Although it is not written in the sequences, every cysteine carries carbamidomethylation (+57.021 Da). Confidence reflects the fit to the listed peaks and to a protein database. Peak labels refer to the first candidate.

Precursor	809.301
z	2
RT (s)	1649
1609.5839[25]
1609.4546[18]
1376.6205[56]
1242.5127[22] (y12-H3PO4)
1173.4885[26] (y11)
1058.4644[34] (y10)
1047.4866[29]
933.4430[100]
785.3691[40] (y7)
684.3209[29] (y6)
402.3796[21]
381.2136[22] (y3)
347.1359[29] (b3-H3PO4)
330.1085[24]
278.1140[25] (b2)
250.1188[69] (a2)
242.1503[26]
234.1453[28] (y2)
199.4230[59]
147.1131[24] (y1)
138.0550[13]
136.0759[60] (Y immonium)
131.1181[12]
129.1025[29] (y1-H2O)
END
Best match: NYS[Phospho]DGSETSSEFSK [99%]
Formula: C63H93N16O32P | Theoretical neutral mass: 1616.5879 Da | Matched intensity: 53% | Bonds covered: 8 of 13 | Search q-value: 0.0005 | Observed mass: 1616.587 Da | Order not shown by the fragments: N1-Y2, G5-E7, S9-E11

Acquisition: The origin of the sample is Homo sapiens. Sample conditions: strain: U2OS; material: cells; genotype: stable HA-RelA expression; treatment: etoposide; dose: 50 µM; time: 60 min; medium: DMEM with 10% FBS; extract: anti-HA RelA immunoprecipitation, TiO2 phosphopeptide enrichment. The proteins had been digested by trypsin. Acquired on Q Exactive HF with HCD.